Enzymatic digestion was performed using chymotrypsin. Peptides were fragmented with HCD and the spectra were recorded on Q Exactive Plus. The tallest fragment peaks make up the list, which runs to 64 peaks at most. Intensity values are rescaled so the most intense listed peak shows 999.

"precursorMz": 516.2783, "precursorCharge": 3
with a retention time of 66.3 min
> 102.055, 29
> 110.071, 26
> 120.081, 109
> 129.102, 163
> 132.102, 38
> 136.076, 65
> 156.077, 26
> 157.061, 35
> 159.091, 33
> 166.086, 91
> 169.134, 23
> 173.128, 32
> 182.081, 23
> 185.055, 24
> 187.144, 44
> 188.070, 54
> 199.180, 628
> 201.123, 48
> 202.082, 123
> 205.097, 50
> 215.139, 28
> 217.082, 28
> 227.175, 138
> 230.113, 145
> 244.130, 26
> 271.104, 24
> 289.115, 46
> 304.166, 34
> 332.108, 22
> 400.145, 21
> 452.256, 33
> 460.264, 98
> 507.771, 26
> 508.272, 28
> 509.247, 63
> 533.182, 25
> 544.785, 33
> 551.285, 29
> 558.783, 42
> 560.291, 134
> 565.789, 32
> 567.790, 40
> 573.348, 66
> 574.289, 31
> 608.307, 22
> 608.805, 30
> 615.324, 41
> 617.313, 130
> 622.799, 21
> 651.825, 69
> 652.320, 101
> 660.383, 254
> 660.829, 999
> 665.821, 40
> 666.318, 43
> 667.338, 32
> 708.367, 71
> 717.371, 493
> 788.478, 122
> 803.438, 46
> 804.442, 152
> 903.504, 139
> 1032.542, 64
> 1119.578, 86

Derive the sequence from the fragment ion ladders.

The 3+ precursor ion, m/z 516.2783, has neutral mass 1545.813 Da.

The y ions, taken from the C-terminus, build up from water plus a proton (19.018):
y1 205.097: +186.079 = W
y2 304.166: +99.069 = V
y3 460.264: +156.098 = R
y4 573.348: +113.084 = L/I
y5 660.383: +87.035 = S
y6 788.478: +128.095 = K
y7 903.504: +115.026 = D
y8 1032.542: +129.038 = E
y9 1119.578: +87.036 = S
MH+ minus the last y ion: 427.24 = an unassigned stretch

From these steps alone: (427.24 Da)SEDKSLRVW. I and L are not distinguished.

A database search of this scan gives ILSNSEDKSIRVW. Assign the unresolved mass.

427.24 Da is ILSN, whose residues add up to 427.243.
Whole peptide: calculated 1545.815 Da, measured 1545.813.

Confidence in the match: secure, 99%
Fragment assignments: immonium E 102.055; immonium W 159.091; internal LS-CO 173.128; a2+ 199.180; internal LS 201.123; internal SN 202.082; y1+ 205.097; internal SE 217.082; b2+ 227.175; internal DK 244.130; internal SNS-H2O 271.104; internal SNS 289.115; y2+ 304.166; internal SED 332.108; y7++ 452.256; y3+ 460.264; y8-H2O++ 507.771; y8-H2O++ isotope 508.272; y9-H2O++ 551.285; y9++ 560.291; y4+ 573.348; y10-H2O++ 608.307; y10-NH3++ 608.805; y10++ 617.313; y11-H2O++ 651.825; y11-NH3++ 652.320; y5+ 660.383; y11++ 660.829; y12-H2O++ 708.367; y12++ 717.371; y6+ 788.478; y7+ 903.504; y8+ 1032.542; y9+ 1119.578